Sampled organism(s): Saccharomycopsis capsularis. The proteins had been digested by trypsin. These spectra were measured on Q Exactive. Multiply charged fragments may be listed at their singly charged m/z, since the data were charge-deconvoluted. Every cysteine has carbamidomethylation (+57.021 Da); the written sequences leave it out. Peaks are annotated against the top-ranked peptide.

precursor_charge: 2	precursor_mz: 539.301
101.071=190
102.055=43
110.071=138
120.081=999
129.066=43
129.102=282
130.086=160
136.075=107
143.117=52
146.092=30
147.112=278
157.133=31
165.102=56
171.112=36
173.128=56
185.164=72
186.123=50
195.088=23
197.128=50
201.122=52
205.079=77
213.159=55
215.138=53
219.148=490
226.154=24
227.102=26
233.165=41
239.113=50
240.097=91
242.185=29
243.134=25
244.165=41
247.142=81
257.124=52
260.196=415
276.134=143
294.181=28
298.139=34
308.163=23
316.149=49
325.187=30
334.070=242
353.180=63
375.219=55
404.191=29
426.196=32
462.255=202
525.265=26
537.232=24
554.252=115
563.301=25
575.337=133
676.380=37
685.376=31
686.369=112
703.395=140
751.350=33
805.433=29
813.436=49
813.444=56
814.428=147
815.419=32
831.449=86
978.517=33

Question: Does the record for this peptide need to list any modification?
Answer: No, nothing to report.

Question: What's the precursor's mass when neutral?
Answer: Using (m/z − 1.00728) × 2, the mass is 1076.587 Da.

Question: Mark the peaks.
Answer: 147.112 -> y1+; 260.196 -> y2+; 375.219 -> y3+; 462.255 -> y4+; 575.337 -> y5+; 703.395 -> y6+; 831.449 -> y7+; 978.517 -> y8+; 247.142 -> b2+; 129.102 -> y1-H2O+; 130.086 -> y1-NH3+; 242.185 -> y2-H2O+; 686.369 -> y6-NH3+; 813.444 -> y7-H2O+; 814.428 -> y7-NH3+; 219.148 -> a2+; 173.128 -> int. IS-CO; 201.122 -> int. IS; 257.124 -> int. QQ; 276.134 -> int. FQ; 298.139 -> int. ISD-H2O; 316.149 -> int. ISD; 404.191 -> int. FQQ; 101.071 -> immonium Q; 120.081 -> immonium F

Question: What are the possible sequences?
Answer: VFQQISDLK
Probability: 0.99

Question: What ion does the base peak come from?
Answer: m/z 120.081 corresponds to immonium F, i.e. the immonium ion of phenylalanine.

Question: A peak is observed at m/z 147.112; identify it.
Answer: The annotation at m/z 147.112 is y1+, which stands for the last residue (K), charge 1+.

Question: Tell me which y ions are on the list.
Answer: y1, y2, y3, y4, y5, y6, y7 and y8.